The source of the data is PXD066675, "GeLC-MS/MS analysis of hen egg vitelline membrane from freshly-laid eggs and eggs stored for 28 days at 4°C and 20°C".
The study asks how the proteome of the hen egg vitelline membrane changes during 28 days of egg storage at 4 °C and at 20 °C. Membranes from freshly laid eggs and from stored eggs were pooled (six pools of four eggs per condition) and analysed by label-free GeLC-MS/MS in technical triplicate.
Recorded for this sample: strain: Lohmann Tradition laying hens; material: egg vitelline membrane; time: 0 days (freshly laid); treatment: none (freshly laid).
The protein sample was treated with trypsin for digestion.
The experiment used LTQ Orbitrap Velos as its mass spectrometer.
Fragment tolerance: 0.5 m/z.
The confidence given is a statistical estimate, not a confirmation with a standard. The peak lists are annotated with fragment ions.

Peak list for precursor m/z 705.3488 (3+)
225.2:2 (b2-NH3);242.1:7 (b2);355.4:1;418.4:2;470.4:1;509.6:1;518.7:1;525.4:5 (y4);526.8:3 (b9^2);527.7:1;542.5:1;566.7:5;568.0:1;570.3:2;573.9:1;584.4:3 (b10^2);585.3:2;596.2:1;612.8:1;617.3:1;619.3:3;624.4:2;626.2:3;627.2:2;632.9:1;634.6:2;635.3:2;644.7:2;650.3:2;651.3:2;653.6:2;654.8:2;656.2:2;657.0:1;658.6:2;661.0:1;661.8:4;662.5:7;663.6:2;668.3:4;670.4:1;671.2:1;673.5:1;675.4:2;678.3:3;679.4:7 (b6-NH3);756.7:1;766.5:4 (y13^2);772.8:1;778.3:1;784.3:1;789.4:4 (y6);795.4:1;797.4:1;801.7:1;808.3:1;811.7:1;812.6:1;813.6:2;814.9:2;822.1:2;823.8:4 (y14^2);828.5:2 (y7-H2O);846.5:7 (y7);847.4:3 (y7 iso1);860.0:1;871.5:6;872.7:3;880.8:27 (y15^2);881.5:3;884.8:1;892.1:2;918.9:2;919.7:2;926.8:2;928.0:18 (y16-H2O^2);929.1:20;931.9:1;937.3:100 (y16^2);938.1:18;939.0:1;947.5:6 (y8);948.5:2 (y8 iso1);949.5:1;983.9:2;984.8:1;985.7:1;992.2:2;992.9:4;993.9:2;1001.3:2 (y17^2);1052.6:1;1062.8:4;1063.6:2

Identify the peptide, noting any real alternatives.
LQLNNLRAEDTGTYFC[+57.0215]AK (almost certain, 99%)

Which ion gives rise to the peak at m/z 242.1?
The ion b2 gives the peak at m/z 242.1; it corresponds to the first 2 residues (LQ), charge 1+.

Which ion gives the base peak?
The peak at m/z 937.3 is assigned to y16^2, which represents the last 16 residues (LNNLRAEDTGTYFCAK), charge 2+.